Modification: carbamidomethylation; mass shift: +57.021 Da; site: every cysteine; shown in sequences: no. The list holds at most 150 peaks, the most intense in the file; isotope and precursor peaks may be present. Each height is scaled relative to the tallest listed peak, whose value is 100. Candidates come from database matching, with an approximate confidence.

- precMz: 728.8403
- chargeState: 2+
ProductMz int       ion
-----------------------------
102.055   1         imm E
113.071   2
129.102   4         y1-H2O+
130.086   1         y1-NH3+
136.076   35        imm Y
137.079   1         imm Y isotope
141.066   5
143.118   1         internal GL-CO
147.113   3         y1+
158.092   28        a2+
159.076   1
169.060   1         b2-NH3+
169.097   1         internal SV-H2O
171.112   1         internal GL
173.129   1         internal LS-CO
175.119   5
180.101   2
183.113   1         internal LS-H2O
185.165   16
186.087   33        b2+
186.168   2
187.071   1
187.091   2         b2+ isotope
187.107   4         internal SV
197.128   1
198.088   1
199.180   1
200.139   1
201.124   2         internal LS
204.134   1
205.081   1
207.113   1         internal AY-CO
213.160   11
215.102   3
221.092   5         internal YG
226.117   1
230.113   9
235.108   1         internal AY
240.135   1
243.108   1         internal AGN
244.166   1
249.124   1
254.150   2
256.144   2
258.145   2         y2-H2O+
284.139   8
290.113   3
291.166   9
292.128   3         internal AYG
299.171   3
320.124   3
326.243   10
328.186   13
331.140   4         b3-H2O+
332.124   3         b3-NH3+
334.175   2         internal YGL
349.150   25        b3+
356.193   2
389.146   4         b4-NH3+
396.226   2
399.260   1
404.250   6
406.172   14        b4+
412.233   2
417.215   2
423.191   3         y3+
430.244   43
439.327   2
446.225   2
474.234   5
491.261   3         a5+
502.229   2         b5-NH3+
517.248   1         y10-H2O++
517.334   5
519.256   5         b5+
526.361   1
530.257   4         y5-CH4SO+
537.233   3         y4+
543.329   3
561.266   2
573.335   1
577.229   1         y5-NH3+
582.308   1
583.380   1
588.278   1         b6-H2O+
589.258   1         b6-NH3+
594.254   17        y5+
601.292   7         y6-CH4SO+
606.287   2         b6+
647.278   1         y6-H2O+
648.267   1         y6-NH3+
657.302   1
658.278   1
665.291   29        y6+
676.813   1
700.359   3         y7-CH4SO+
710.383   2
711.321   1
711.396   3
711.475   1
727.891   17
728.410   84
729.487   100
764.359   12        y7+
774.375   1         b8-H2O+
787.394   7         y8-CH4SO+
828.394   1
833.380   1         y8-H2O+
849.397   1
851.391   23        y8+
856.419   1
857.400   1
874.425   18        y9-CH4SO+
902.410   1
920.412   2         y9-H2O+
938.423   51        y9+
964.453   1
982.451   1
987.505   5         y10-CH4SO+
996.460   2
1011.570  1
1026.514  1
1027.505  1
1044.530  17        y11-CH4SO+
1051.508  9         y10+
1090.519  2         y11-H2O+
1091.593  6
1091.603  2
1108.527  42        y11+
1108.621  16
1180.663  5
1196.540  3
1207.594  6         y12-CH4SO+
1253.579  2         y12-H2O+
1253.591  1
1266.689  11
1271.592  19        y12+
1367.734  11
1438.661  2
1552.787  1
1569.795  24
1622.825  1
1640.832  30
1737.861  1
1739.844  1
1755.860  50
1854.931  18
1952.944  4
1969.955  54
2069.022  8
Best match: NAYGLSSVAGNM[Oxidation]EK
Chance of being right: 99%
Theoretical neutral mass: 1455.6664 Da | Precursor mass error: -0.2 ppm | Share of listed intensity explained: 42% | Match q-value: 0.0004

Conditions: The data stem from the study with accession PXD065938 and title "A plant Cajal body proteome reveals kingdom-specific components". The sample originates from Nicotiana benthamiana. Protein digestion was performed with trypsin. Fragment peaks have been charge-reduced to 1+ wherever their charge could be determined.